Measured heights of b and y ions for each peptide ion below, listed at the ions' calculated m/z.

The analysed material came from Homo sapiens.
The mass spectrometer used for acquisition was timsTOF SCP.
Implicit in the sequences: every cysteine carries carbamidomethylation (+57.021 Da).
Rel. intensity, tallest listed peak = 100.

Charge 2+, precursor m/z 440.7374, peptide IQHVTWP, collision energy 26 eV
302.150(89.9%) = y2+ / 379.209(100.0%) = b3+ / 478.277(49.6%) = b4+ / 579.325(77.3%) = b5+ / 765.404(85.7%) = b6+

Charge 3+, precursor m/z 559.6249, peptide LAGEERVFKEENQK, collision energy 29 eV
389.214(61.4%) = y3+ / 511.269(49.0%) = y8++ / 518.257(60.8%) = y4+ / 647.299(29.4%) = y5+ / 653.841(49.7%) = y10++ / 656.336(50.3%) = b6+ / 701.852(40.5%) = b12++ / 746.873(100.0%) = y12++ / 775.394(32.0%) = y6+ / 782.392(85.6%) = y13++

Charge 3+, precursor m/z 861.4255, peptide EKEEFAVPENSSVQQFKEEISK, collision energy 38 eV
234.145(60.4%) = y2+ / 258.145(53.9%) = b2+ / 347.229(62.4%) = y3+ / 387.187(69.5%) = b3+ / 476.271(44.8%) = y4+ / 504.772(82.5%) = y8++ / 516.230(47.4%) = b4+ / 605.314(37.7%) = y5+ / 661.851(57.8%) = y11++ / 663.298(30.5%) = b5+
674.307(31.2%) = b12++ / 705.367(60.4%) = y12++ / 733.409(51.3%) = y6+ / 734.336(56.5%) = b6+ / 826.910(49.3%) = y14++ / 833.404(72.1%) = b7+ / 851.900(72.7%) = b15++ / 875.436(100.0%) = y15++ / 924.971(64.3%) = y16++ / 960.489(76.0%) = y17++
1008.536(30.5%) = y8+ / 1034.023(72.1%) = y18++ / 1059.499(33.8%) = b9+ / 1098.545(52.6%) = y19++ / 1163.066(29.2%) = y20++

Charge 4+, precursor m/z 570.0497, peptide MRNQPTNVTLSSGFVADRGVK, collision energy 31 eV
288.149(64.4%) = b2+ / 303.203(41.5%) = y3+ / 314.155(58.0%) = b5++ / 402.192(79.8%) = b3+ / 421.701(94.1%) = b7++ / 459.304(53.7%) = y4+ / 471.235(56.4%) = b8++ / 474.767(52.1%) = y9++ / 518.283(81.4%) = y10++ / 521.759(51.6%) = b9++
530.250(45.8%) = b4+ / 561.799(98.4%) = y11++ / 574.331(45.2%) = y5+ / 618.341(23.4%) = y12++ / 645.368(53.2%) = y6+ / 668.865(100.0%) = y13++ / 718.399(22.9%) = y14++ / 728.351(79.2%) = b6+ / 744.436(40.4%) = y7+ / 775.420(53.2%) = y15++
842.394(44.1%) = b7+ / 874.471(34.0%) = y17++ / 891.505(42.6%) = y8+ / 941.462(23.9%) = b8+ / 948.526(45.8%) = y9+ / 1035.558(31.4%) = y10+ / 1042.510(36.2%) = b9+ / 1122.590(33.0%) = y11+ / 1235.674(39.4%) = y12+

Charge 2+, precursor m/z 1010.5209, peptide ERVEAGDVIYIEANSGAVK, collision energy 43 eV
461.272(60.2%) = y5+ / 575.315(100.0%) = y6+ / 646.352(53.7%) = y7+ / 757.348(59.3%) = b7+ / 775.394(58.5%) = y8+ / 856.416(46.3%) = b8+ / 969.500(39.0%) = b9+

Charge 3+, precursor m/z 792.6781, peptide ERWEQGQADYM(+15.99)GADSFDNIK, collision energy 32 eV
286.151(35.9%) = b2+ / 374.240(54.2%) = y3+ / 457.709(45.1%) = b7++ / 472.230(78.4%) = b3+ / 493.228(51.6%) = b8++ / 557.248(77.1%) = y10++ / 601.273(64.1%) = b4+ / 632.273(100.0%) = b10++ / 636.335(78.4%) = y5+ / 696.293(25.5%) = y12++
705.791(54.9%) = b11++ / 723.367(37.9%) = y6+ / 729.331(40.5%) = b5+ / 731.811(69.3%) = y13++ / 769.820(57.5%) = b13++ / 824.351(53.6%) = y15++ / 827.334(60.1%) = b14++ / 838.394(85.6%) = y7+ / 909.431(55.6%) = y8+ / 914.411(35.9%) = b7+
966.453(68.6%) = y9+ / 985.449(54.2%) = b8+ / 1100.476(34.6%) = b9+ / 1113.488(28.1%) = y10+ / 1115.461(15.0%) = b19++

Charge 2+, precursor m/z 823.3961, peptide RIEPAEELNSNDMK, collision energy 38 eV
278.153(85.6%) = y2+ / 399.235(57.6%) = b3+ / 507.223(100.0%) = y4+ / 567.325(40.0%) = b5+ / 594.255(66.4%) = y5+ / 696.367(58.4%) = b6+ / 825.410(53.6%) = b7+ / 1253.612(15.2%) = b11+ / 1368.639(26.4%) = b12+

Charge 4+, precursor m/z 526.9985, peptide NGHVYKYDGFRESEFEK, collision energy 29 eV
309.131(78.8%) = b3+ / 408.199(41.7%) = b4+ / 536.259(63.0%) = y8++ / 552.266(66.9%) = y4+ / 564.770(63.8%) = y9++ / 571.262(66.2%) = b5+ / 622.283(71.6%) = y10++ / 639.298(61.4%) = y5+ / 703.815(100.0%) = y11++ / 767.862(59.0%) = y12++
841.882(74.8%) = b14++ / 849.394(52.7%) = y13++ / 915.416(79.5%) = b15++

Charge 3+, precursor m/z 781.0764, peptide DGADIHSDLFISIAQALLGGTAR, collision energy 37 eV
347.204(65.2%) = y3+ / 379.730(96.0%) = y8++ / 404.225(43.3%) = y4+ / 461.247(100.0%) = y5+ / 479.277(19.7%) = y10++ / 536.241(65.7%) = b10++ / 574.331(38.8%) = y6+ / 592.783(47.8%) = b11++ / 609.263(25.9%) = b6+ / 636.299(48.3%) = b12++
687.415(66.8%) = y7+ / 696.295(70.2%) = b7+ / 728.359(10.7%) = b14++ / 758.452(61.2%) = y8+ / 827.907(78.7%) = b16++ / 886.510(20.8%) = y9+ / 924.406(15.2%) = b9+ / 957.548(10.7%) = y10+ / 1071.474(42.7%) = b10+ / 1184.558(55.1%) = b11+
1384.674(40.5%) = b13+

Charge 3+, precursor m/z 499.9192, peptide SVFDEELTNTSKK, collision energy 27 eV
275.208(38.4%) = y2+ / 339.693(31.5%) = y6++ / 362.240(33.0%) = y3+ / 449.203(20.7%) = b4+ / 463.287(100.0%) = y4+ / 525.277(36.2%) = y9++ / 577.330(52.9%) = y5+ / 578.246(47.5%) = b5+ / 582.791(74.3%) = y10++ / 656.325(59.8%) = y11++
678.378(89.5%) = y6+ / 791.462(41.7%) = y7+ / 920.505(29.0%) = y8+ / 1049.547(18.8%) = y9+ / 1164.574(32.6%) = y10+

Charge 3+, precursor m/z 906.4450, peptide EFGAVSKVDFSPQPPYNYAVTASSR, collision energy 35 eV
334.140(55.2%) = b3+ / 566.275(58.6%) = y10++ / 691.373(100.0%) = y7+ / 696.843(93.1%) = b13++ / 775.884(78.5%) = y14++ / 818.441(37.9%) = b8+ / 854.437(61.2%) = y8+ / 1192.598(50.0%) = y22++